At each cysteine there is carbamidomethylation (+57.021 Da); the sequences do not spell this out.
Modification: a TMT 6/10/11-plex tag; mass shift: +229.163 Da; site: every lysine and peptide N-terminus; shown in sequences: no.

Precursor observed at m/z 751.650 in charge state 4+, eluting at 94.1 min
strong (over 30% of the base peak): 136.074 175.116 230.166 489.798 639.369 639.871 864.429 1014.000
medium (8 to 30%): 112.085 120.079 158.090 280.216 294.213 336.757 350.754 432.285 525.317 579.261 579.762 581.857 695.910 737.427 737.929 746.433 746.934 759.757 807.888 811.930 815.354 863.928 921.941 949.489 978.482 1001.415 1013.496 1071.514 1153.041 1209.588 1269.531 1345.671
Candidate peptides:
1) KIYDALDITLIERGESFYQDR (99%)
Modified residues: only the fixed ones | Share of listed intensity explained: 79% | Backbone bonds with an ion: 13 of 20 | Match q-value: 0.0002 | Protein match: Arginine--tRNA ligase, cytoplasmic (Rars1, Q9D0I9) | Protein positions: 321-341 | Species: Mus musculus
Explained peaks:
| m/z | ion |
|---|---|
| 639.871 | b7^2+i |
| 639.369 | b7^2 |
| 489.798 | b4^2 |
| 175.116 | y1 |
| 136.074 | imm. Y |
| 864.429 | y14^2+i |
| 230.166 | whole tag |
| 863.928 | y14^2 |
| 1001.415 | y8 |
| 737.929 | b9-H2O^2+i |
| 525.317 | b5^2 |
| 695.910 | b8^2 |
| 746.934 | b9^2+i |
| 120.079 | imm. F |
| 737.427 | b9-H2O^2 |
| 294.213 | b1^2 |
| 815.354 | y6 |
| 746.433 | b9^2 |
| 1013.496 | y17^2 |
| 581.857 | b6^2 |
| 1269.531 | y10-NH3 |
| 112.085 | imm. R-NH3 |
| 579.762 | y9^2+i |
| 432.285 | b3^2 |
| 579.261 | y9^2 |
| 350.754 | b2^2 |
| 158.090 | y1-NH3 |

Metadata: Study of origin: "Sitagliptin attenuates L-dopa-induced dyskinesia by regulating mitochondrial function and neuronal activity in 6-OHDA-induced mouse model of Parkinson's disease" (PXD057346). The sample was sourced from Mus musculus. Experimental condition: run type: fraction series; material: striatum; mixed conditions: vehicle + L-dopa and sitagliptin + L-dopa; fraction: fraction 09. Digestion: trypsin. Which instrument and fragmentation? Orbitrap Exploris 240 and HCD.